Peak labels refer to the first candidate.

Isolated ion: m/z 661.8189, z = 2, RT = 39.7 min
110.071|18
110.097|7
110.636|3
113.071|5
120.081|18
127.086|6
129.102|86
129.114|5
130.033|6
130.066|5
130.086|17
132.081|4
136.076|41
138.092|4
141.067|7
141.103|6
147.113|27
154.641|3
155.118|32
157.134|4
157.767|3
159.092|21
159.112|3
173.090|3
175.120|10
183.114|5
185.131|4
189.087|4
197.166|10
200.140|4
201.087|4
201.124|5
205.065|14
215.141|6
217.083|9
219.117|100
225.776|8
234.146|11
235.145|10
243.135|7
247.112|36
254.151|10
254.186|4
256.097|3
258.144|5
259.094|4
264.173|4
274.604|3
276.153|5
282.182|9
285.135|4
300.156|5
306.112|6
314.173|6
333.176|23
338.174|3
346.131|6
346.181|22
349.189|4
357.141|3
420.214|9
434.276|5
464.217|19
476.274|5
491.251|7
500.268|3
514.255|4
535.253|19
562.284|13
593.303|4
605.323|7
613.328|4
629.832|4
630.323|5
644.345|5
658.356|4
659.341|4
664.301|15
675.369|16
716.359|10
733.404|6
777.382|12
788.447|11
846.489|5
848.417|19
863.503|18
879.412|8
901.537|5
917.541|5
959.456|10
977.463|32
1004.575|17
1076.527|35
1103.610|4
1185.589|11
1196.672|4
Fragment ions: 129.102 is y1-H2O | 130.086 is y1-NH3 | 147.113 is y1 | 183.114 is b2-CH4SO | 219.117 is a2 | 247.112 is b2 | 258.144 is y2-H2O | 276.153 is y2 | 282.182 is b3-CH4SO | 300.156 is internal VEA | 314.173 is internal EAL | 333.176 is y3 | 346.181 is b3 | 464.217 is y4 | 535.253 is y5 | 659.341 is b6 | 664.301 is y6 | 777.382 is y7 | 848.417 is y8 | 959.456 is y9-H2O | 977.463 is y9 | 1076.527 is y10
Top hit: M[+15.9949]VVEALEAMGEK - almost certain
Molecular formula: C55H95N13O20S2; Monoisotopic mass: 1321.6258 Da; Error: -1.9 ppm; Bonds covered: 10 of 11; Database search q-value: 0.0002
Looks chimeric with: KISEEEYVSAIKEEISK [z=3] - 234.146 is y2 | 476.274 is y4 | 733.404 is y6 | 846.489 is y7 | 879.412 is b7

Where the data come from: Enzyme: trypsin. Fragmentation was carried out by HCD.